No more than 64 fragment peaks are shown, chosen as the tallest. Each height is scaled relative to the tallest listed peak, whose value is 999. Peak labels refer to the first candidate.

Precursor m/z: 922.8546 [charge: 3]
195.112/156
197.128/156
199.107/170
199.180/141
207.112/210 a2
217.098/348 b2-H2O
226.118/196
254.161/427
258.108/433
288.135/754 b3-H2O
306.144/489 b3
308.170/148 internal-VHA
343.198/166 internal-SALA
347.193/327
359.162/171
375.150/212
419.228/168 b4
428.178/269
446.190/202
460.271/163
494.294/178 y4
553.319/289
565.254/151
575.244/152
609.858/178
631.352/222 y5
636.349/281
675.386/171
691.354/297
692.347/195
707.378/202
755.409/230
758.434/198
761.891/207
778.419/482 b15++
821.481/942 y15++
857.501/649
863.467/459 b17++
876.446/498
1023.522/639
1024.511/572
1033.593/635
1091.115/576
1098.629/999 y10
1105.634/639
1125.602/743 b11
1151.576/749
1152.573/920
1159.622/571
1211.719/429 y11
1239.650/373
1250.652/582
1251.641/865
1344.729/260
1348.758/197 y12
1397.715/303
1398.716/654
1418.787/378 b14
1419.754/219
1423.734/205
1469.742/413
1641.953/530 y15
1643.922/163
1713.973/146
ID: FSALASQLVHAPPVHLGIPSLHSFIK
Estimated probability: 90%
Mods: none | Explained intensity: 33% | Protein match: Kinesin-like protein KIF20A (Kif20a, P97329) | Location: 499-524 | Taxon: Mus musculus | Observed mass: 2765.542 Da

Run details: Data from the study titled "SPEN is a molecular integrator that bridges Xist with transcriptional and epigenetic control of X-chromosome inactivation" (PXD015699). The sample comes from Mus musculus. The sample: material: nuclear extract; extract: GFP-trap immunoprecipitate. Peptides were produced with trypsin as the protease. Instrument used: Q Exactive HF-X. Fragmentation used: HCD.